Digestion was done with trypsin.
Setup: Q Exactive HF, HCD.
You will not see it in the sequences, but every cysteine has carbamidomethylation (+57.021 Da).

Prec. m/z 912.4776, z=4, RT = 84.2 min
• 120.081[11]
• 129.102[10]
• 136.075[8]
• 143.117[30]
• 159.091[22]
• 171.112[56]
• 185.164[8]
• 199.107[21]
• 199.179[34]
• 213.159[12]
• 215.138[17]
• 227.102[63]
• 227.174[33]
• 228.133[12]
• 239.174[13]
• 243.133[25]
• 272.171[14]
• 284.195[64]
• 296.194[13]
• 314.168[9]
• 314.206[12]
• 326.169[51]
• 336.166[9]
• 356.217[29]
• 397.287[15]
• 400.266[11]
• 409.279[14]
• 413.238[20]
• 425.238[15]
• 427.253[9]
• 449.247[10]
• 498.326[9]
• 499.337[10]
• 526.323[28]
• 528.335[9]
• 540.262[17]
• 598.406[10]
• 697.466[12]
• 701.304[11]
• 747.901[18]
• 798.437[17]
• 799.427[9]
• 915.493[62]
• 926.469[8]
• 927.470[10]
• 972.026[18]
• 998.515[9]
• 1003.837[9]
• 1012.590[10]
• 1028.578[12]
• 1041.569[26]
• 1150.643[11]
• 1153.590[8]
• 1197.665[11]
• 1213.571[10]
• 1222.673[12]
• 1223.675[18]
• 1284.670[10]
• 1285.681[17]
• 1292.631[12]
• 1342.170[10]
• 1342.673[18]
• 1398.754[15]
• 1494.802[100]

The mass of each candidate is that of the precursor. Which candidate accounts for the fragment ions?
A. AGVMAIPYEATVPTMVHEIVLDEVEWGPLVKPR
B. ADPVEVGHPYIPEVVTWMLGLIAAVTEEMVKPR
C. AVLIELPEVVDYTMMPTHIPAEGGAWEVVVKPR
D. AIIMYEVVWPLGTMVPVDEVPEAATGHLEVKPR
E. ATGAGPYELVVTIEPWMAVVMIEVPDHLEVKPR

C, AVLIELPEVVDYTMMPTHIPAEGGAWEVVVKPR. In terms of matched b and y ions, the counts are 5 for A, 3 for B, 17 for C, 3 for D and 3 for E.

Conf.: 0.99
Annotation: 1494.802 = y14 | 284.195 = b3 | 171.112 = b2 | 326.169 = internal PEV | 143.117 = a2 | 356.217 = internal LIE | 526.323 = b5 | 159.091 = immonium W | 1342.673 = y24²⁺ isotope | 747.901 = y14²⁺ | 972.026 = y18²⁺ | 540.262 = internal PEVVD | 425.238 = internal PEVV | 397.287 = b4 | 272.171 = y2 | 697.466 = y6 | 1292.631 = y23²⁺ | 1197.665 = y11 | 400.266 = y3 | 449.247 = internal PTHI | 1012.590 = y8 | 598.406 = y5 | 499.337 = y4 | 1342.170 = y24²⁺ | 427.253 = internal EVVV | 314.168 = internal VVD | 336.166 = internal PTH | 498.326 = a5 | 1153.590 = y21²⁺ | 136.075 = immonium Y